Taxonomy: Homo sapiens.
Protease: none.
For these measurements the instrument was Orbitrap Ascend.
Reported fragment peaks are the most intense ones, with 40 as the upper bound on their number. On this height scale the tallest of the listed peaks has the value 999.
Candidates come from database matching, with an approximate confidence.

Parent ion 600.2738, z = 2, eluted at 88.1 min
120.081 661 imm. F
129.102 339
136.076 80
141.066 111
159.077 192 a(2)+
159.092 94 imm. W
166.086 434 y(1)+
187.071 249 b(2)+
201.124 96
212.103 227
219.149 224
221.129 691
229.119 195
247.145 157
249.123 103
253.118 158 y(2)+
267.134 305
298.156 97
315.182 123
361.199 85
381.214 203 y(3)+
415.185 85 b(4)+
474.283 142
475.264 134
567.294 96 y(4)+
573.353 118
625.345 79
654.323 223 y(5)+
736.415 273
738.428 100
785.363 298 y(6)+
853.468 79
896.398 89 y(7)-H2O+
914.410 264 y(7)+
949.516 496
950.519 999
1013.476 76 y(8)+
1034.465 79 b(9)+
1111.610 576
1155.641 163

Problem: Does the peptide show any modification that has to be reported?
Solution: No, none.

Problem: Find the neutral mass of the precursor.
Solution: A neutral mass of 1198.533 Da follows from (m/z − 1.00728) × 2.

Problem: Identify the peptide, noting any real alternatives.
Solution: GEVEMSWKSF - 99%

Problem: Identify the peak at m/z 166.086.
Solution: m/z 166.086 is labelled y(1)+, which refers to the last residue (F), charge 1+.

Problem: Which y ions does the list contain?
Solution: y1, y2, y3, y4, y5, y6, y7 and y8.

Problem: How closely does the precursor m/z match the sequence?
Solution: Using the theoretical m/z of 600.2737, one obtains an error of +0.2 ppm.

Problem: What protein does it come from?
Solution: Villin-1 (VIL1, P09327), residues 151 to 160.